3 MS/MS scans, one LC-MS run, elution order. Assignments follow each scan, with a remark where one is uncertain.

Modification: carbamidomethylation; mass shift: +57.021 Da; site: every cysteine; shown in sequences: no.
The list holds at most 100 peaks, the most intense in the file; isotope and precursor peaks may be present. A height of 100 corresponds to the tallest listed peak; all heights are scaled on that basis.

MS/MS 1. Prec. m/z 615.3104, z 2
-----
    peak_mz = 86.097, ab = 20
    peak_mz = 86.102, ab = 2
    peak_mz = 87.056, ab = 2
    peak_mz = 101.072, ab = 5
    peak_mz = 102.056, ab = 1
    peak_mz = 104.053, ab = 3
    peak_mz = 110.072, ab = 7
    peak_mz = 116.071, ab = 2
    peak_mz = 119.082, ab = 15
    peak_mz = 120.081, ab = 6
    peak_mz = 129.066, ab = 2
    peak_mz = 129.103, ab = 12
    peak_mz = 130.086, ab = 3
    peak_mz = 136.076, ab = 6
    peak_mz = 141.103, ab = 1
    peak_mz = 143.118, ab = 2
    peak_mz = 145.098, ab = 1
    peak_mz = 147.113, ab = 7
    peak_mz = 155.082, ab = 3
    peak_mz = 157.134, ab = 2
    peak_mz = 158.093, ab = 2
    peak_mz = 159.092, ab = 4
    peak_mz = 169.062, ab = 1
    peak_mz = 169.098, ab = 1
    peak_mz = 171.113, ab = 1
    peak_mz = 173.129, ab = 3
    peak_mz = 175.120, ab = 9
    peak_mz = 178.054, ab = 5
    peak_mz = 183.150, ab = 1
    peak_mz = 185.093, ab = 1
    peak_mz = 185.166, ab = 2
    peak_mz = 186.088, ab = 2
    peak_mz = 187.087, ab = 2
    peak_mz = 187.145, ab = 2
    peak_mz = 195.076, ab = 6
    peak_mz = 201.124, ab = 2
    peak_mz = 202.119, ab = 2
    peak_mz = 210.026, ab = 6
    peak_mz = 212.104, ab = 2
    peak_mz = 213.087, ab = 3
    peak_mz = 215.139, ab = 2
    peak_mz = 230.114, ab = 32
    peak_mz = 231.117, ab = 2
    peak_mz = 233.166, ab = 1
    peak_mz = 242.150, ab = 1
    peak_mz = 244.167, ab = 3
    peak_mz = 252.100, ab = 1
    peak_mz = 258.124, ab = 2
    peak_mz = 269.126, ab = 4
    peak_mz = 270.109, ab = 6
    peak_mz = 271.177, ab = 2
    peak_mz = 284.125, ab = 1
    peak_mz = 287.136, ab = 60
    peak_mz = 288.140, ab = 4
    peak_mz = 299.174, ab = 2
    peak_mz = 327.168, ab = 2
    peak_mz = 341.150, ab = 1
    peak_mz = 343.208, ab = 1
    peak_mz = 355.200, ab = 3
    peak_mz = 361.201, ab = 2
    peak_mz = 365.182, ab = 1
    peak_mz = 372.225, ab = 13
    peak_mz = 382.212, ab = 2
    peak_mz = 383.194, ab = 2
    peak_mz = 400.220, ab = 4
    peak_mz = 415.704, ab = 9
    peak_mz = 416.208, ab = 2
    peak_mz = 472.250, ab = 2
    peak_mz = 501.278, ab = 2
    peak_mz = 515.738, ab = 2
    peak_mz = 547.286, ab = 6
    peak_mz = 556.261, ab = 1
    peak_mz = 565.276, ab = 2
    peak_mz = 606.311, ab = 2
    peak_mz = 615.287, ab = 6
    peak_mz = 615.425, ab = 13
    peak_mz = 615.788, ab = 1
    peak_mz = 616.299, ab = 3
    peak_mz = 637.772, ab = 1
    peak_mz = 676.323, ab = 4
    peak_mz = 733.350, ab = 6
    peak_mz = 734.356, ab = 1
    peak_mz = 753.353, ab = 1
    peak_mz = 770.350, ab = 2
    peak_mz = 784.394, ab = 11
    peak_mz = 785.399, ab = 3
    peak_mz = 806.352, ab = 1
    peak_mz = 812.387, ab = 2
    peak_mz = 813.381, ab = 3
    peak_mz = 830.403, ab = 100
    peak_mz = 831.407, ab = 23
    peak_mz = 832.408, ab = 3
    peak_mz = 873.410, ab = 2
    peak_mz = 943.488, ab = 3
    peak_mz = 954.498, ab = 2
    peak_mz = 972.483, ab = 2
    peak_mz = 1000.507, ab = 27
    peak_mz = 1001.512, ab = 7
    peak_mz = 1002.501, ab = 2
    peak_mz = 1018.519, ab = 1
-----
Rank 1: TQGLPGEGTVS(+27.99)R (65%) or TQGLPGEGT(+27.99)VSR (25%)
Same sequence; the site is what is uncertain.
Protein match: Mitochondrial phosphate carrier protein (FUG_LOCUS55219, A0A4U9EVN5)
Peak annotations, taking the likeliest candidate: 86.097 = immonium L/I | 101.072 = immonium Q | 102.056 = immonium E | 143.118 = internal GL-CO | 155.082 = internal PG | 158.093 = y1-NH3 | 171.113 = internal GL | 173.129 = internal TV-CO | 175.120 = y1 | 186.088 = internal QG | 201.124 = internal TV | 202.119 = a2 | 212.104 = b2-H2O | 213.087 = b2-NH3 | 230.114 = b2 | 231.117 = b2 isotope | 269.126 = b3-H2O | 270.109 = b3-NH3 | 284.125 = internal PGE | 287.136 = b3 | 288.140 = b3 isotope | 299.174 = internal QGL | 372.225 = a4 | 382.212 = b4-H2O | 383.194 = b4-NH3 | 400.220 = b4 | 415.704 = y8++ | 416.208 = y8++ isotope | 472.250 = y9++ | 547.286 = y5 | 606.311 = precursor-H2O++ | 676.323 = y6 | 733.350 = y7 | 734.356 = y7 isotope | 812.387 = y8-H2O | 813.381 = y8-NH3 | 830.403 = y8 | 831.407 = y8 isotope | 832.408 = y8 2nd isotope | 943.488 = y9 | 1000.507 = y10 | 1001.512 = y10 isotope

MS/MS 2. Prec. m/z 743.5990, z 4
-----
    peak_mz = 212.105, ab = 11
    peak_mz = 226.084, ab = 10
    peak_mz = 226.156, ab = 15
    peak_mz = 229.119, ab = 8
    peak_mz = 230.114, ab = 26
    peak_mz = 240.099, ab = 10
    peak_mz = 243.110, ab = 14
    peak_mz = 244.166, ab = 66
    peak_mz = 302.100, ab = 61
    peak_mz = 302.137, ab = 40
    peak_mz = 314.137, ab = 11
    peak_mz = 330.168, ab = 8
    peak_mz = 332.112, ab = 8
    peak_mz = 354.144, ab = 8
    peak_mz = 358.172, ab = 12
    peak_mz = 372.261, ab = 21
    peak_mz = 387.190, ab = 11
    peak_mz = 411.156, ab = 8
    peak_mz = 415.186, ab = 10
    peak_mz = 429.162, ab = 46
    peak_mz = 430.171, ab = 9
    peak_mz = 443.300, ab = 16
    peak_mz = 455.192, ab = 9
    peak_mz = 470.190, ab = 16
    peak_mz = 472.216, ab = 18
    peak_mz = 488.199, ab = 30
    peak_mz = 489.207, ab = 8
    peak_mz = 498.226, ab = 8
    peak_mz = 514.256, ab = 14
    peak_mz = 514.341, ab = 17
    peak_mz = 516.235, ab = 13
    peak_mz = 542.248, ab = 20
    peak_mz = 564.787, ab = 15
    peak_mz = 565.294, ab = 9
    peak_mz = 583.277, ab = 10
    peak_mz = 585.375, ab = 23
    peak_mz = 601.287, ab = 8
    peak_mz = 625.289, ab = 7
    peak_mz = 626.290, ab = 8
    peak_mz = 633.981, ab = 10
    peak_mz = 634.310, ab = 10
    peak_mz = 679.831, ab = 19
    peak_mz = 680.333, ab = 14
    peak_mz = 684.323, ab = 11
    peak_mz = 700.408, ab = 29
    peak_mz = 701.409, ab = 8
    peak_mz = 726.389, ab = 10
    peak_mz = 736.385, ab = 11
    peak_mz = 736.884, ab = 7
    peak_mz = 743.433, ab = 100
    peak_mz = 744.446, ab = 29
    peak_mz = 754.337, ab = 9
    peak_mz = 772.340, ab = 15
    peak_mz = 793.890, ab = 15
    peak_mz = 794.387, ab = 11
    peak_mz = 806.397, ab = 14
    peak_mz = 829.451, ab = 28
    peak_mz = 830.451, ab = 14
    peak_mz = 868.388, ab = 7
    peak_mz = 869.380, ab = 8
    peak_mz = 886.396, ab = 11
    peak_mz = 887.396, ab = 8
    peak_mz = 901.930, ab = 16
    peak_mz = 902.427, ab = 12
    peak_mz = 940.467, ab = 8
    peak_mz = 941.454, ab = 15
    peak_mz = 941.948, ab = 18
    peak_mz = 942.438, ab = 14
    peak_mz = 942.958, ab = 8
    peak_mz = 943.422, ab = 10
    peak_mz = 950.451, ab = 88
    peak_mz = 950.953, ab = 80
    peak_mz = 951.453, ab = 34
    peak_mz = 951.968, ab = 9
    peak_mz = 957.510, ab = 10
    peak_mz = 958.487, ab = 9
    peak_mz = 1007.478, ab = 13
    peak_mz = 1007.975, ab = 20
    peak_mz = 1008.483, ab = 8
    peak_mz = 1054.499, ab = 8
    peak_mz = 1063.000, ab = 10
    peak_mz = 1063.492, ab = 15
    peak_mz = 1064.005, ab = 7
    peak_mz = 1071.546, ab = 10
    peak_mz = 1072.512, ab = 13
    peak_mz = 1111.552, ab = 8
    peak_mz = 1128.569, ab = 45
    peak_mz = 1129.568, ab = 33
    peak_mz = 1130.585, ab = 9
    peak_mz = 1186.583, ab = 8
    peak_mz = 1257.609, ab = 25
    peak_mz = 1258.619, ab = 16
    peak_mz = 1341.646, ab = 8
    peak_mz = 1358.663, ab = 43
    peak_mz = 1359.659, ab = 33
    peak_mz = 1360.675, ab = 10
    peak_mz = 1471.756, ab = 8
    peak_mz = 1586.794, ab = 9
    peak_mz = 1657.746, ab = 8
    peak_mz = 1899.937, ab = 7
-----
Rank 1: SVDADITQQNPSEDITEGNQEDAAAKPK (99%)
Elemental formula: C121H195N35O52
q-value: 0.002
Protein match: Mitochondrial genome maintenance protein MGM101 (FUG_LOCUS839, A0A4U9F0P9)
Peak annotations: 212.105 = internal NP | 226.156 = y2-H2O | 229.119 = internal DI | 230.114 = internal TQ | 243.110 = internal QN | 244.166 = y2 | 302.100 = internal DAD | 302.137 = b3 | 314.137 = internal PSE | 330.168 = internal DIT | 332.112 = internal SED | 358.172 = internal TQQ | 372.261 = y3 | 415.186 = internal DADI | 429.162 = internal PSED | 443.300 = y4 | 470.190 = b5-H2O | 472.216 = internal TQQN | 488.199 = b5 | 489.207 = b5 isotope | 514.341 = y5 | 542.248 = internal PSEDI | 564.787 = y11++ | 583.277 = b6-H2O | 585.375 = y6 | 601.287 = b6 | 633.981 = y18+++ | 634.310 = y18+++ isotope | 679.831 = y13++ | 680.333 = y13++ isotope | 684.323 = b7-H2O | 700.408 = y7 | 701.409 = y7 isotope | 736.385 = y14++ | 736.884 = y14++ isotope | 793.890 = y15++ | 794.387 = y15++ isotope | 829.451 = y8 | 830.451 = y8 isotope | 901.930 = y17++ | 902.427 = y17++ isotope | 940.467 = y9-NH3 | 941.454 = y18-H2O++ | 941.948 = y18-H2O++ isotope | 950.451 = y18++ | 950.953 = y18++ isotope | 951.453 = y18++ 2nd isotope | 957.510 = y9 | 1007.478 = y19++ | 1007.975 = y19++ isotope | 1008.483 = y19++ 2nd isotope | 1054.499 = b10-H2O | 1063.000 = y20-NH3++ | 1071.546 = y10 | 1072.512 = b10 | 1111.552 = y11-NH3 | 1128.569 = y11 | 1129.568 = y11 isotope | 1257.609 = y12 | 1258.619 = y12 isotope | 1341.646 = y13-NH3 | 1358.663 = y13 | 1359.659 = y13 isotope | 1471.756 = y14 | 1586.794 = y15 | 1899.937 = y18

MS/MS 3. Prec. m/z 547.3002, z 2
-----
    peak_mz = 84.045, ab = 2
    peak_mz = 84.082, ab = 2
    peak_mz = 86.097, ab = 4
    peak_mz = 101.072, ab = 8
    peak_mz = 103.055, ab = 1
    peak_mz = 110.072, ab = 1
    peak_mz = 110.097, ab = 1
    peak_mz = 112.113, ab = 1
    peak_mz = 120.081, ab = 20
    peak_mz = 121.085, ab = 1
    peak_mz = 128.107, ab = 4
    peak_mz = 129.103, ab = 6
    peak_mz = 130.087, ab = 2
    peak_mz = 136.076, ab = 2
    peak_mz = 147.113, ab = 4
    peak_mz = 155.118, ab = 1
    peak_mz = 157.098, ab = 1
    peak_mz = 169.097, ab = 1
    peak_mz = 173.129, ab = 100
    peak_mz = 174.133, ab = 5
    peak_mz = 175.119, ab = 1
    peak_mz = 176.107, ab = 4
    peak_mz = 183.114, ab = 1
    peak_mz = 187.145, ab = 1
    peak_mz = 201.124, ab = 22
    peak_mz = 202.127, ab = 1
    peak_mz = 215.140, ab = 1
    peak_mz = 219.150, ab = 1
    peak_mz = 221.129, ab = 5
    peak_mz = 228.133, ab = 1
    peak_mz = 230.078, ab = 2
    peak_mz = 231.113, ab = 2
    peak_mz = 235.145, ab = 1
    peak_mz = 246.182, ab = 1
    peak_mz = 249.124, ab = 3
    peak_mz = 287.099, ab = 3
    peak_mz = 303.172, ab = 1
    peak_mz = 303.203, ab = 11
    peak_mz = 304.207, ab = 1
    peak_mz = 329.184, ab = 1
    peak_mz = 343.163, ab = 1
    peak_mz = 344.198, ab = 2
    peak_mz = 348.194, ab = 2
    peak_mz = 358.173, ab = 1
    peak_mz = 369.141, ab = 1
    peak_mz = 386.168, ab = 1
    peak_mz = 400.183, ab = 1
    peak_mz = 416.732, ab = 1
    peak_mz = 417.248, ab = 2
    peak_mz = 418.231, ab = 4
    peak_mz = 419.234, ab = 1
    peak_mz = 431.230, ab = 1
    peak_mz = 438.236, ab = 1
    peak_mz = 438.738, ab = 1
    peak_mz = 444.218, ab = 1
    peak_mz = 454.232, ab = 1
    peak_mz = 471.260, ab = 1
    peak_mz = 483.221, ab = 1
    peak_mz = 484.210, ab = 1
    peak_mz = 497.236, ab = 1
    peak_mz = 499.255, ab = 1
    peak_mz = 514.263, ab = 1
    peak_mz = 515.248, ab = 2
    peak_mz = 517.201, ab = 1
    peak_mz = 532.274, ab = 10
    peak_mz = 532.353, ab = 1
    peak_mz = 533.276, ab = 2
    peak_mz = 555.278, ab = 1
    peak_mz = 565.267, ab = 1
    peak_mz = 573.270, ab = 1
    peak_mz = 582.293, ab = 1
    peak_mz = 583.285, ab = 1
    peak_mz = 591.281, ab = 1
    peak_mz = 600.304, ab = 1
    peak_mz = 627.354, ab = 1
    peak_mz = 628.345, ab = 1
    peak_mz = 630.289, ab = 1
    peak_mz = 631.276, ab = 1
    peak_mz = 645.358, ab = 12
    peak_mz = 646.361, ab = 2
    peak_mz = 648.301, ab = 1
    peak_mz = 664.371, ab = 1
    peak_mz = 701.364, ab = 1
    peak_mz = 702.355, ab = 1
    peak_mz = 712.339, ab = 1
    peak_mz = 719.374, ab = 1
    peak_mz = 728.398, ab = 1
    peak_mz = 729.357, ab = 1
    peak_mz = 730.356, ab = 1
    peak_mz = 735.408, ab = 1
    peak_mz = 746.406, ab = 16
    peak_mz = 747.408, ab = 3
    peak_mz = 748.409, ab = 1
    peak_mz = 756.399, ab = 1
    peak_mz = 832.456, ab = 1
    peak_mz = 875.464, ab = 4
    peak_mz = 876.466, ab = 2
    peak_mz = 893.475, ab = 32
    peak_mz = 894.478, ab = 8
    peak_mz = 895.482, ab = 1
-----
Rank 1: TVFTLNN(+0.98)GVK (90%) or TVFTLN(+0.98)NGVK (5%)
Same sequence; the site is what is uncertain.
Elemental formula: C49H80N12O16
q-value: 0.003
Protein match: NADP-dependent oxidoreductase domain-containing protein (FUG_LOCUS562588, A0A2H3GPW0)
Peak annotations, taking the likeliest candidate: 84.082 = immonium K-NH3 | 86.097 = immonium L/I | 120.081 = immonium F | 121.085 = immonium F isotope | 129.103 = y1-H2O | 130.087 = y1-NH3 | 147.113 = y1 | 157.098 = internal GV | 173.129 = a2 | 174.133 = a2 isotope | 183.114 = b2-H2O | 187.145 = internal TL-CO | 201.124 = b2 | 202.127 = b2 isotope | 215.140 = internal TL | 221.129 = internal FT-CO | 228.133 = internal LN | 230.078 = internal NN(+0.98) | 231.113 = internal FT-H2O | 246.182 = y2 | 249.124 = internal FT | 287.099 = internal NN(+0.98)G | 303.203 = y3 | 304.207 = y3 isotope | 329.184 = internal TLN | 343.163 = internal LNN(+0.98) | 348.194 = b3 | 386.168 = internal NN(+0.98)GV | 400.183 = internal LNN(+0.98)G | 418.231 = y4 | 419.234 = y4 isotope | 431.230 = b4-H2O | 438.236 = y8-H2O++ | 438.738 = y8-H2O++ isotope | 515.248 = y5-NH3 | 532.274 = y5 | 533.276 = y5 isotope | 645.358 = y6 | 646.361 = y6 isotope | 728.398 = y7-H2O | 746.406 = y7 | 747.408 = y7 isotope | 748.409 = y7 2nd isotope | 875.464 = y8-H2O | 876.466 = y8-H2O isotope | 893.475 = y8 | 894.478 = y8 isotope | 895.482 = y8 2nd isotope

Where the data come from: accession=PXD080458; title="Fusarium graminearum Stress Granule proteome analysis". Biological source: Fusarium graminearum. Protease used: trypsin. Mass spectrometer used: Q Exactive.